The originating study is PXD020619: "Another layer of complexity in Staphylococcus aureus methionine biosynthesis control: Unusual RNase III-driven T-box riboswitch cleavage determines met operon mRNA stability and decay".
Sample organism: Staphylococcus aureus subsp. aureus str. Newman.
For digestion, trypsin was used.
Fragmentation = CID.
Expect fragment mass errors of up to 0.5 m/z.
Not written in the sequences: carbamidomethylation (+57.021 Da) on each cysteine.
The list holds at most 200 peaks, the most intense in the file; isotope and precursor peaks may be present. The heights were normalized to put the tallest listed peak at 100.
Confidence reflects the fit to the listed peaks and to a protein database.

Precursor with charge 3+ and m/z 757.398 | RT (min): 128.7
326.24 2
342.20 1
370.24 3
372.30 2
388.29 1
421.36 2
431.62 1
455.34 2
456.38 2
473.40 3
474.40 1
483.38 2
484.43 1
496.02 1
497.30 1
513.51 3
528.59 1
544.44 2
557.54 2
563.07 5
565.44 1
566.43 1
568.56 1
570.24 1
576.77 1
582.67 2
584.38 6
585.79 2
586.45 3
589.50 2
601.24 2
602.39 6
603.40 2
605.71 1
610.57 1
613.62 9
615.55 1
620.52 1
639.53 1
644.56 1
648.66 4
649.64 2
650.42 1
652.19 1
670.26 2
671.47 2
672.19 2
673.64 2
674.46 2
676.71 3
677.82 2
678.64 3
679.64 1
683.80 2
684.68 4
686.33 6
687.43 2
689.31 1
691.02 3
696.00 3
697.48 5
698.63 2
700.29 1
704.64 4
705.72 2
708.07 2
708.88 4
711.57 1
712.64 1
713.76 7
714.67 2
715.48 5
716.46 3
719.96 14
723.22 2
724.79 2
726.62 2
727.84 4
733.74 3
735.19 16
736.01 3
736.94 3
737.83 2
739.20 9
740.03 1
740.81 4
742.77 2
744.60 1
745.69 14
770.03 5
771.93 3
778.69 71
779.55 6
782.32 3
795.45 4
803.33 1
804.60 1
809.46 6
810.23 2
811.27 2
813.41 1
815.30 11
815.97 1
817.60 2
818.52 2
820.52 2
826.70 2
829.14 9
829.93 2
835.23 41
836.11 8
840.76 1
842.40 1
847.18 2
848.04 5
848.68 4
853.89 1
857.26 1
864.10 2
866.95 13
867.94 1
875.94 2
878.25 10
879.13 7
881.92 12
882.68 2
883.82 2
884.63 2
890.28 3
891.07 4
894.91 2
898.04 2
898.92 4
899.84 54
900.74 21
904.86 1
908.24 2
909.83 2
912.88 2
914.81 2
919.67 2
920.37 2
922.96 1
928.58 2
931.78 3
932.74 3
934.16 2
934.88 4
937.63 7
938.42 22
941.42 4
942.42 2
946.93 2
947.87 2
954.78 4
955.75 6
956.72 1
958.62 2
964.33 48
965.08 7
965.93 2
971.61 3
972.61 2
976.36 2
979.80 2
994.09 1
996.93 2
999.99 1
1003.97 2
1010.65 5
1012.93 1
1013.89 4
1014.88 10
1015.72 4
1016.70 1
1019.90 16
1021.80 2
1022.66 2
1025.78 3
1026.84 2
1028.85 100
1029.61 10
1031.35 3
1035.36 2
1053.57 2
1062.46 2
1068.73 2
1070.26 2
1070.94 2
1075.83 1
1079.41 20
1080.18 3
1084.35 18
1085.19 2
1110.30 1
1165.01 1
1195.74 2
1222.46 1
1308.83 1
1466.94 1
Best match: LTEEEISNETVAHLTEIITK
Probability correct: 99%
Modified residues: none; Chemical formula: C98H164N24O37; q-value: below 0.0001; Organism: Staphylococcus aureus; Measured neutral mass: 2269.172 Da; Residues the ladder does not order: N8-E9, T10-K20
Annotation:
613.62,y11(2+)
735.19,y13(2+)
778.69,y14(2+)
835.23,y15(2+)
899.84,y16(2+)
964.33,y17(2+)
1028.85,y18(2+)
1079.41,y19(2+)
719.96,y19(3+)
602.39,b5
715.48,b6
1019.90,y18-H2O(2+) or y18-NH3(2+)
716.46,b6+i